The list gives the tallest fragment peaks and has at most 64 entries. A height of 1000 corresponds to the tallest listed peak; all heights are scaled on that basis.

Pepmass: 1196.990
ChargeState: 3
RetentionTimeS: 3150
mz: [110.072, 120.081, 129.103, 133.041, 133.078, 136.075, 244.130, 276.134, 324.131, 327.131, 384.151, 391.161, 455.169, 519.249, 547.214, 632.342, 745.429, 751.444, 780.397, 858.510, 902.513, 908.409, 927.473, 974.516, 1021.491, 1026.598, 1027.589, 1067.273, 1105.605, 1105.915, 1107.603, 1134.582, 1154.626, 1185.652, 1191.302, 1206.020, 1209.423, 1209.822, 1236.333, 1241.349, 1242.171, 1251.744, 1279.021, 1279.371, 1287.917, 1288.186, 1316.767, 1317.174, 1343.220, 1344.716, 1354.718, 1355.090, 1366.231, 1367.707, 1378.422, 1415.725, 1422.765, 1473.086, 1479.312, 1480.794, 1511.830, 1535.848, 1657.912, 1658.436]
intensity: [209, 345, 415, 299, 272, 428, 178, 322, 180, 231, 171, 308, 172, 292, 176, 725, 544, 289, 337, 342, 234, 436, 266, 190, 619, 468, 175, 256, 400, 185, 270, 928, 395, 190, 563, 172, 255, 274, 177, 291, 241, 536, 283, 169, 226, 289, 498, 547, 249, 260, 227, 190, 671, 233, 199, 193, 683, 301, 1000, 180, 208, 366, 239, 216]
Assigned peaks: imm. F at 120.08; y1-18 at 129.10; b2 at 276.13; b3 at 391.16; b4 at 519.25; b5 at 632.34; b6 at 745.43; b7 at 858.51; y8 at 902.51; y18^2 at 974.52; precursor-17^3 at 1191.30; y25^2 at 1366.23; y26^2 at 1422.77; y27^2 at 1479.31; y28^2 at 1535.85
Assignment: FQDKILIVNLSQLERVFEAGATVDENTLRAAK, probable, 90%
Modifications: none
Calculated monoisotopic mass: 3587.9311 Da
Bond coverage: 8 of 31
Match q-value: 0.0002
Protein: Large ribosomal subunit protein uL15 (rplO, B2UQM8)
Protein positions: 72-103
Measured neutral mass: 3587.948 Da
Order taken from the database: F1-Q2, V8-E14, R15-D24, E25-K32

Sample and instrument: This sample is of Akkermansia muciniphila ATCC BAA-835 origin. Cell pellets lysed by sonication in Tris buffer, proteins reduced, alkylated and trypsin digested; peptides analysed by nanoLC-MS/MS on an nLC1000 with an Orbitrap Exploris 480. The sample: strain: MucT (ATCC BAA-835); material: cells; medium: basal medium; treatment: vehicle control; time: 12 h. The proteins were cleaved with trypsin. Precursors were fragmented using HCD; instrument: Orbitrap Exploris 480.